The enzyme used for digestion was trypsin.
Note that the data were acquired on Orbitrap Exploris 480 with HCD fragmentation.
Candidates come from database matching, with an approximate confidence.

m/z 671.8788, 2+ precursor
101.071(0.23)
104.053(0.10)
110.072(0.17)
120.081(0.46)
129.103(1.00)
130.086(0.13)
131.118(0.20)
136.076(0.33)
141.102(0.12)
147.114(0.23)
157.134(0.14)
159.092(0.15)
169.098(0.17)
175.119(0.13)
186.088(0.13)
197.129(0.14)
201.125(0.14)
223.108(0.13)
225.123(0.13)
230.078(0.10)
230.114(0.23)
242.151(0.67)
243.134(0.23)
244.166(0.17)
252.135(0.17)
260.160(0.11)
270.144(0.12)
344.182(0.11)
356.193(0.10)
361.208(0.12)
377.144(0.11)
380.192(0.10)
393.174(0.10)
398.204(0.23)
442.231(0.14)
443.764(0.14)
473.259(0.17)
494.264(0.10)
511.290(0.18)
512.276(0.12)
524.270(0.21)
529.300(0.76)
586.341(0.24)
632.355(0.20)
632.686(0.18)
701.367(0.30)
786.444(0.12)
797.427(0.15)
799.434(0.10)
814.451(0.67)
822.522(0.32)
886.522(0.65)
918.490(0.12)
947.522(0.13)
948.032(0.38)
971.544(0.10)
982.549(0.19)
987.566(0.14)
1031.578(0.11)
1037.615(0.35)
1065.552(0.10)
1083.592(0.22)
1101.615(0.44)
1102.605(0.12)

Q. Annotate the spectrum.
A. 101.071 imm. Q; 104.053 imm. M; 242.151 y(2)-H2O; 243.134 y(2)-NH3; 252.135 PAT-H2O internal; 260.160 y(2); 270.144 PAT internal; 344.182 y(3)-NH3; 361.208 y(3); 398.204 PATQ internal; 442.231 NVLD internal; 473.259 b(4); 511.290 y(5)-H2O; 512.276 y(5)-NH3; 529.300 y(5); 586.341 b(5); 701.367 b(6); 797.427 b(7)-NH3; 814.451 b(7); 982.549 b(9); 1083.592 b(10)

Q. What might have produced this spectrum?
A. MKNVLDIPATQL 99%

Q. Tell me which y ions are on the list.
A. y2, y3 and y5.

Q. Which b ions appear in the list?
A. b4, b5, b6, b7, b9 and b10.